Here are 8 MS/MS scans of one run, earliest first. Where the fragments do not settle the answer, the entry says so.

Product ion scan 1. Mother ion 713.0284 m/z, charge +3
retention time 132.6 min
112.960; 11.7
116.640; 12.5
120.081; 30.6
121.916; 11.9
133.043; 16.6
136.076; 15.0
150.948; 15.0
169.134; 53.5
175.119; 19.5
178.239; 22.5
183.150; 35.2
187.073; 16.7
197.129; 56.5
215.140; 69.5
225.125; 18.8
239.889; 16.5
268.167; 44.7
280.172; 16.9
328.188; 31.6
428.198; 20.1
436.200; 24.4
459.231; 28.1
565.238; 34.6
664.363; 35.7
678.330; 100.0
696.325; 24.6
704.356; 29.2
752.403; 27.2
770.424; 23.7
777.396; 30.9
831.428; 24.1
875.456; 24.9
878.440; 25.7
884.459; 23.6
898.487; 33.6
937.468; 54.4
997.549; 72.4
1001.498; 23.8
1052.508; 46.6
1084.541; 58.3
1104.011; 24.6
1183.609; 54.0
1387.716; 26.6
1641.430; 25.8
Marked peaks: {"175.119": "y1", "436.200": "y3", "565.238": "y4", "678.330": "y5", "777.396": "y6", "878.440": "y7", "1052.508": "y9", "328.188": "b3", "459.231": "b4", "133.043": "C(cam) immonium"}
Assignment: VDLMVTGSAPISSTVLETC(+57.02)R with an M+1 precursor
Confidence: high
Modified residues: carbamidomethylation on C19
Formula: C89H154N24O32S2
Explained intensity: 25%
Bonds covered: 9 of 19
Species: Caenorhabditis elegans
Residues the ladder does not order: V1-L3, V5-I11, T18-C19

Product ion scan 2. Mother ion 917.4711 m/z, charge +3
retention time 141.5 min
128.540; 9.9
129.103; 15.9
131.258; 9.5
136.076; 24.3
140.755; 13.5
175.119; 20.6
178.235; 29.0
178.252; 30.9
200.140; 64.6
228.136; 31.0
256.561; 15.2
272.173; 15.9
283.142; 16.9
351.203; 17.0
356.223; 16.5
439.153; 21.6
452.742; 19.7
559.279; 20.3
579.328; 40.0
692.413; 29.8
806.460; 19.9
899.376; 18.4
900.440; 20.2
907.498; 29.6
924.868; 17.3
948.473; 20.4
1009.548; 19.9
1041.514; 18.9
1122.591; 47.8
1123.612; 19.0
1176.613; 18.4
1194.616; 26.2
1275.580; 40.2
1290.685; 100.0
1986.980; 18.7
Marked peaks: {"175.119": "y1", "579.328": "y5", "692.413": "y6", "806.460": "y7", "907.498": "y8", "1122.591": "y10", "1290.685": "y12", "228.136": "b2", "1041.514": "b9", "1176.613": "y11-NH3", "200.140": "a2", "283.142": "PAN internal", "136.076": "Y immonium"}
Assignment: NLSM(+15.99)TLVHEFGLTPANTTNIGIYAR with an M+1 precursor
Confidence: high
Modified residues: oxidation on M4
Formula: C121H193N33O38S
Explained intensity: 51%
Bonds covered: 9 of 24
Species: Caenorhabditis elegans
Residues the ladder does not order: N1-L2, S3-E9, F10-T13, P14-A15, N16-T17, G21-A24

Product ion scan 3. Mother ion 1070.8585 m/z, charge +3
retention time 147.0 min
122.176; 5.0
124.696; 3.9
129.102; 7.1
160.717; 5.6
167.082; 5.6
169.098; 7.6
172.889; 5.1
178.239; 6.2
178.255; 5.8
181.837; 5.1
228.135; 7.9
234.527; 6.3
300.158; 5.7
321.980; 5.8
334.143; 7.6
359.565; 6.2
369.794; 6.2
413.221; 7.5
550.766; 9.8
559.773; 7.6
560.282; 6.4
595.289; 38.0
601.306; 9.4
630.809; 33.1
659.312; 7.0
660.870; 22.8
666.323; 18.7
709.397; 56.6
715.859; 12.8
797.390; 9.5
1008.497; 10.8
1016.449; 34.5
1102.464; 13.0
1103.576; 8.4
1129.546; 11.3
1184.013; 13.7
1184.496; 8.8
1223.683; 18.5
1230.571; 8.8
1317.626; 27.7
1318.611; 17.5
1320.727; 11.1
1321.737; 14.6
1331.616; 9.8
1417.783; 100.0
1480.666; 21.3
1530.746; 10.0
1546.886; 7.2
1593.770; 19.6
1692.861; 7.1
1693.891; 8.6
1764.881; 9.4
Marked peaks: {"1016.449": "y9", "1129.546": "y10", "1230.571": "y11", "1317.626": "y12", "659.312": "y12^2+", "1480.666": "y13", "1593.770": "y14", "797.390": "y14^2+", "1692.861": "y15", "129.102": "y1-H2O", "1008.497": "y19-H2O^2+", "169.098": "b2-H2O", "300.158": "IGE internal", "413.221": "PPAF internal"}
Assignment: VSPPAFFQTNSQAAAVLYSTIGEHC(+57.02)GLSEK with an M+1 precursor
Confidence: low

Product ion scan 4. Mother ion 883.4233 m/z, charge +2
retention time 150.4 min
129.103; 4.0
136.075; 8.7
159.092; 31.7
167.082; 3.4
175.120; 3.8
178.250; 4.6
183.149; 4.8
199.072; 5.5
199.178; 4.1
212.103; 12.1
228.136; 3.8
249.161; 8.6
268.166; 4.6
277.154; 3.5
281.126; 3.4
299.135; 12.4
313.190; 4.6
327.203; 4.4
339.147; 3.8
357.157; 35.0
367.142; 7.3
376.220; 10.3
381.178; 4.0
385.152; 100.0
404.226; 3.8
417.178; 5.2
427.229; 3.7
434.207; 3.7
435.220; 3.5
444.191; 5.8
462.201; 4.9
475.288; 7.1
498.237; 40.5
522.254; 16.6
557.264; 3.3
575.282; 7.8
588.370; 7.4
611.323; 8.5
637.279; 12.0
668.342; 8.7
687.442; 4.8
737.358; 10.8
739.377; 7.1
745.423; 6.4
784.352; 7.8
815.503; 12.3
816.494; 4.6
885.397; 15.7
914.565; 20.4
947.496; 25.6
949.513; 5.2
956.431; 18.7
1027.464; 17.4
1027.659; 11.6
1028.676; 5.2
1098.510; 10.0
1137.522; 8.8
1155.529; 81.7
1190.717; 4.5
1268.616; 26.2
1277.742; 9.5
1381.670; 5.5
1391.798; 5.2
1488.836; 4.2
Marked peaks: {"435.220": "y4", "522.254": "y5", "637.279": "y6", "784.352": "y7", "885.397": "y8", "956.431": "y9", "1027.464": "y10", "1098.510": "y11", "1155.529": "y12", "1268.616": "y13", "199.072": "b2", "385.152": "b3", "498.237": "b4", "611.323": "b5", "668.342": "b6", "739.377": "b7", "129.103": "y1-H2O", "1137.522": "y12-H2O", "367.142": "b3-H2O", "357.157": "a3", "313.190": "IGAA internal", "159.092": "W immonium"}
Assignment: (+26.02)-DGWLIGAAATFDSSSNK
Confidence: high
Modified residues: an acetaldehyde adduct on the N-terminus
Explained intensity: 62%
Bonds covered: 12 of 16
Species: Caenorhabditis elegans
Residues the ladder does not order: D1-G2, S14-K17

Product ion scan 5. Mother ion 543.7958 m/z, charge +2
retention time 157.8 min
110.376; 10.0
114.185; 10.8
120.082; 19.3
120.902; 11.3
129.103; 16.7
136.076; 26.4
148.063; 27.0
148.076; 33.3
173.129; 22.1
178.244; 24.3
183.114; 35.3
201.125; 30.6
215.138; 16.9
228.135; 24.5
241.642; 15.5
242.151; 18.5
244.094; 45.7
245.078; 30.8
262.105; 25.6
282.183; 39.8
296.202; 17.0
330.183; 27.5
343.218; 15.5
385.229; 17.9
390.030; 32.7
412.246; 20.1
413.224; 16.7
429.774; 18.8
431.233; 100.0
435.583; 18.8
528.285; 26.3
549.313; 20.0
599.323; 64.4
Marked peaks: {"262.105": "y2", "183.114": "b2", "330.183": "b3", "431.233": "b4", "528.285": "b5", "599.323": "b6", "244.094": "y2-H2O", "245.078": "y2-NH3", "413.224": "b4-H2O", "242.151": "LQ internal", "282.183": "PAL internal", "120.082": "F immonium"}
Assignment: (+26.02)-VGFTPALLQD
Confidence: high
Modified residues: an acetaldehyde adduct on the N-terminus
Explained intensity: 51%
Bonds covered: 6 of 9
Species: Caenorhabditis elegans
Residues the ladder does not order: V1-G2, Q9-D10

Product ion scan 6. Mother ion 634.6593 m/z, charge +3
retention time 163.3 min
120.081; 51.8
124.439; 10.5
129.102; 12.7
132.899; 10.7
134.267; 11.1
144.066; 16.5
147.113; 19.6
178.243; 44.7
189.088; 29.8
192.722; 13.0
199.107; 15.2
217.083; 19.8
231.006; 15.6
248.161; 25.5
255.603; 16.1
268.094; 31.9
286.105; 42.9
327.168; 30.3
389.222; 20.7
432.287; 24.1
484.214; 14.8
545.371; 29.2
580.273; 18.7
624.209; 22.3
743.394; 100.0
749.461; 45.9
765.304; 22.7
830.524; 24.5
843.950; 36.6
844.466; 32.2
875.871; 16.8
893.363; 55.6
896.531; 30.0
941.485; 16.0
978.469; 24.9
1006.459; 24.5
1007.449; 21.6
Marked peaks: {"147.113": "y1", "248.161": "y2", "432.287": "y4", "545.371": "y5", "749.461": "y7", "896.531": "y8", "743.394": "y13^2+", "217.083": "b2", "765.304": "b7", "893.363": "b8", "1006.459": "b9", "129.102": "y1-H2O", "286.105": "b3-H2O", "189.088": "a2", "389.222": "QLF internal", "120.081": "F immonium"}
Assignment: DTSLPNDQLFGFLAITK and a sodium ion in place of a proton (+21.982 Da), position not fixed by the fragments
Confidence: high
Species: Caenorhabditis elegans

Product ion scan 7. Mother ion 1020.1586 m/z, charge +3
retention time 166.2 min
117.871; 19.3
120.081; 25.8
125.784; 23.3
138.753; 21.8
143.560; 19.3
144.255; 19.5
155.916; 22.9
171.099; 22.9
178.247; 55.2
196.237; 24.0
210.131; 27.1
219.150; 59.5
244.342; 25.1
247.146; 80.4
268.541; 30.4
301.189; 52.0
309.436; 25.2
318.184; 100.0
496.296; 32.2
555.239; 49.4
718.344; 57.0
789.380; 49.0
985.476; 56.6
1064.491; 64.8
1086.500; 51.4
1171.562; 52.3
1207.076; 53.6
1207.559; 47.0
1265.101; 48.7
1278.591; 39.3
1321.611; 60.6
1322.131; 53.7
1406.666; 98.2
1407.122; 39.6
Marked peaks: {"301.189": "y3", "718.344": "y8", "789.380": "y9", "1064.491": "y11", "1406.666": "y14", "985.476": "y19^2+", "1086.500": "y21^2+", "1171.562": "y23^2+", "1207.076": "y24^2+", "1321.611": "y26^2+", "247.146": "b2", "318.184": "b3", "219.150": "a2", "120.081": "F immonium"}
Assignment: VFAVNDAGLSDLAELDQTLFQASGSGEGPK plus a sodium ion in place of a proton (+21.982 Da), site not determined
Confidence: low

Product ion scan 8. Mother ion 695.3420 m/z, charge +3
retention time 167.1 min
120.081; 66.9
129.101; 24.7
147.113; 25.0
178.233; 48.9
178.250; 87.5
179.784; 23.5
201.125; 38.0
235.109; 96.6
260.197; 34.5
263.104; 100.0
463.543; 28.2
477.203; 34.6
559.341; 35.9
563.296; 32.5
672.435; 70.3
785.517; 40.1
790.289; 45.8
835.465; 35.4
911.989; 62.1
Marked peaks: {"147.113": "y1", "260.197": "y2", "559.341": "y5", "672.435": "y6", "785.517": "y7", "263.104": "b2", "477.203": "b4", "129.101": "y1-H2O", "235.109": "a2", "120.081": "F immonium"}
Assignment: FDVDLDQC(+57.02)GTM(+15.99)ILDALIK with an M+1 precursor
Confidence: high
Modified residues: carbamidomethylation on C8 and oxidation on M11
Formula: C90H147N21O31S2
Explained intensity: 57%
Bonds covered: 7 of 17
Species: Caenorhabditis elegans
Residues the ladder does not order: F1-D2, V3-D4, L5-M11, D14-L16

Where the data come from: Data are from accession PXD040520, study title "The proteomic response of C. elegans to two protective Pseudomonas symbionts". Origin (species): Caenorhabditis elegans. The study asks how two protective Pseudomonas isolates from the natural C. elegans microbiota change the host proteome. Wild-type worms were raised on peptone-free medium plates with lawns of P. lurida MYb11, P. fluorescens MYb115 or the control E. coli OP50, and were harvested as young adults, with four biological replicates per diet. The sample: material: whole body; genotype: wild type; treatment: Pseudomonas lurida MYb11; time: 12 h post L4 (young adult); medium: peptone-free medium plates. The proteins underwent trypsin digestion. The instrument was Orbitrap Fusion Lumos, and the fragmentation method was HCD.